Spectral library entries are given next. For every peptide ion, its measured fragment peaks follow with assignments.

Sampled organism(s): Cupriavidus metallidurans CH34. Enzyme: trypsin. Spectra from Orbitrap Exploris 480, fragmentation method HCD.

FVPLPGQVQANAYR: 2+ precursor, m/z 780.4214
155.08 = 16, 159.09 = 34, 175.12 = 27 y1, 183.15 = 46, 185.09 = 17, 201.12 = 15, 211.14 = 15, 213.09 = 43, 215.14 = 27, 219.15 = 35 a2,
234.12 = 24, 275.19 = 15, 283.14 = 31 internal PGQ, 285.15 = 12 internal GQV, 289.13 = 27, 306.16 = 28, 323.22 = 14, 334.15 = 21, 341.22 = 100, 361.19 = 15,
388.26 = 28, 441.20 = 14, 442.20 = 17, 494.86 = 13, 502.29 = 25, 503.29 = 22, 537.34 = 20, 548.27 = 16, 552.28 = 51 y10++, 556.78 = 15,
594.30 = 20 y5, 601.37 = 25, 602.36 = 19, 665.35 = 17, 700.44 = 38, 722.35 = 27 y6, 796.43 = 25, 799.51 = 19, 821.42 = 18 y7, 946.57 = 17,
1006.51 = 15 y9, 1044.55 = 15, 1060.62 = 34, 1061.61 = 38, 1103.55 = 92 y10, 1313.69 = 18 y12, 1314.70 = 25 y12 isotope, 1439.74 = 17
Estimated probability: 99%

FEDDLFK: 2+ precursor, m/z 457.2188
102.05 = 3 imm(E), 103.05 = 1, 120.08 = 100 imm(F), 129.10 = 7 y1-H2O, 130.09 = 5 y1-NH3, 136.08 = 2, 143.12 = 2, 147.11 = 9 y1, 173.13 = 4, 175.12 = 2,
180.11 = 2, 186.09 = 3, 201.12 = 1 internal DL-CO, 208.11 = 3, 229.12 = 1 internal DL, 231.06 = 2 internal DD, 249.12 = 13 a2, 276.17 = 2 y2-H2O, 277.12 = 3 b2, 294.18 = 14 y2,
316.15 = 1, 342.09 = 4 internal EDD-H2O, 344.15 = 5 internal DDL, 360.10 = 7 internal EDD, 373.26 = 1, 407.27 = 4 y3, 427.19 = 1, 445.19 = 2, 473.19 = 2 internal EDDL, 488.29 = 1,
507.17 = 1 b4, 522.29 = 4 y4, 595.30 = 1, 601.36 = 2, 637.32 = 9 y5, 708.39 = 2, 714.45 = 1, 748.35 = 3 y6-H2O, 766.36 = 9 y6
Estimated probability: 99%

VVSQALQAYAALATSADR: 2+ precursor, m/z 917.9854
159.08 = 9 internal SA, 159.09 = 21, 169.10 = 18, 171.11 = 22, 171.15 = 33 a2, 173.13 = 27, 175.12 = 77 y1, 197.13 = 9, 199.14 = 32 b2, 199.18 = 48,
200.18 = 10, 201.12 = 12, 213.09 = 13, 214.12 = 12, 216.10 = 46 internal SQ, 226.12 = 19, 227.18 = 48, 260.20 = 16, 261.51 = 10, 270.11 = 10,
287.13 = 51 internal SQA, 290.15 = 12 y2, 295.74 = 9, 311.17 = 23, 312.16 = 17, 313.19 = 20 internal QAL, 315.17 = 12, 382.21 = 18, 386.20 = 29 internal VSQA, 400.22 = 16 internal SQAL,
448.22 = 13 y4, 485.27 = 19 b5, 535.25 = 11, 556.08 = 11, 592.28 = 33, 611.04 = 9, 620.30 = 16 y6, 705.36 = 26, 733.39 = 20 y7, 804.43 = 27 y8,
836.39 = 20, 842.46 = 29, 875.46 = 53 y9, 965.46 = 15, 1013.50 = 25, 1037.44 = 11, 1038.52 = 65 y10, 1094.51 = 15, 1109.56 = 100 y11, 1220.58 = 23 y12-NH3,
1237.62 = 78 y12, 1343.64 = 22, 1350.70 = 58 y13, 1414.66 = 15, 1421.74 = 22 y14, 1495.63 = 16, 1496.68 = 13, 1505.79 = 13, 1636.82 = 18 y16
Estimated probability: 99%

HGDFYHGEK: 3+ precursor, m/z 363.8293
120.08 = 48 imm(F), 129.10 = 42 y1-H2O, 130.09 = 32 y1-NH3, 136.08 = 100 imm(Y), 136.44 = 17, 147.11 = 35 y1, 169.35 = 17, 195.09 = 54 b2, 292.11 = 21 b3-H2O, 295.60 = 20,
310.11 = 38 b3, 333.18 = 27 y3, 429.19 = 22 a4, 457.18 = 26 b4, 458.18 = 22, 470.24 = 29 y4, 592.25 = 23 a5, 620.25 = 47 b5
Estimated probability: 99%

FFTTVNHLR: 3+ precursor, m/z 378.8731
120.08 = 100 imm(F), 130.09 = 5, 157.10 = 2, 165.10 = 1, 173.13 = 5 internal TV-CO, 175.11 = 3 internal TT-CO, 175.12 = 4 y1, 176.11 = 4, 185.09 = 3 internal TT-H2O, 186.09 = 1,
201.12 = 1 internal TV, 203.10 = 4 internal TT, 213.13 = 1 y3++, 217.10 = 3, 221.13 = 4 internal FT-CO, 231.11 = 2 internal FT-H2O, 249.12 = 1 internal FT, 252.11 = 2 internal NH, 267.15 = 9 a2, 270.16 = 3 y4++,
284.16 = 1, 288.20 = 3 y2, 319.69 = 2 y5++, 332.16 = 1, 361.21 = 1 y6-H2O++, 370.21 = 3 y6++, 390.22 = 1, 402.73 = 1, 411.73 = 1 y7-H2O++, 420.74 = 2 y7++,
425.26 = 5 y3, 522.28 = 2 y4-NH3, 539.30 = 15 y4, 621.35 = 2 y5-NH3, 638.37 = 11 y5, 722.40 = 1 y6-NH3, 739.42 = 8 y6, 840.47 = 3 y7, 850.45 = 1
Estimated probability: 99%